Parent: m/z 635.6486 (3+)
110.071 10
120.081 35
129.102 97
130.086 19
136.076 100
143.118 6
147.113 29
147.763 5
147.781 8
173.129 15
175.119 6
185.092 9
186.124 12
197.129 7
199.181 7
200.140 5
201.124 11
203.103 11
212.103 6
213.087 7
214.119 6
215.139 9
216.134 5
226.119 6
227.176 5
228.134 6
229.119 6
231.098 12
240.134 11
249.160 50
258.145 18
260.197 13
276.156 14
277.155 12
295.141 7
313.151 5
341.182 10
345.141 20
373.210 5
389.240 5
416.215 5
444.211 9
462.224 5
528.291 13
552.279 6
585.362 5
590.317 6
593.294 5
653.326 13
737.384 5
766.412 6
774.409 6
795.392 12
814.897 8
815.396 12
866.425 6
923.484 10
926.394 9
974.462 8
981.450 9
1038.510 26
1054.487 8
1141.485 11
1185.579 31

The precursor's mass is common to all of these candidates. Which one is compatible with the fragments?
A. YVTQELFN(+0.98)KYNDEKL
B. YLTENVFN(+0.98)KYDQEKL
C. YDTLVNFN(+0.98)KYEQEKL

YLTENVFN(+0.98)KYDQEKL, choice B. How many b and y ions match? 2 for A, 9 for B and 2 for C.

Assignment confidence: 99%
Explained peaks:
m/z 260.197: y2
m/z 389.240: y3
m/z 795.392: y6
m/z 923.484: y7
m/z 1038.510: y8
m/z 1185.579: y9
m/z 593.294: y9++
m/z 814.897: y13++
m/z 277.155: b2
m/z 249.160: a2
m/z 345.141: internal-TEN
m/z 444.211: internal-TENV
m/z 120.081: immonium F
m/z 136.076: immonium Y
m/z 815.396: y13++ M+1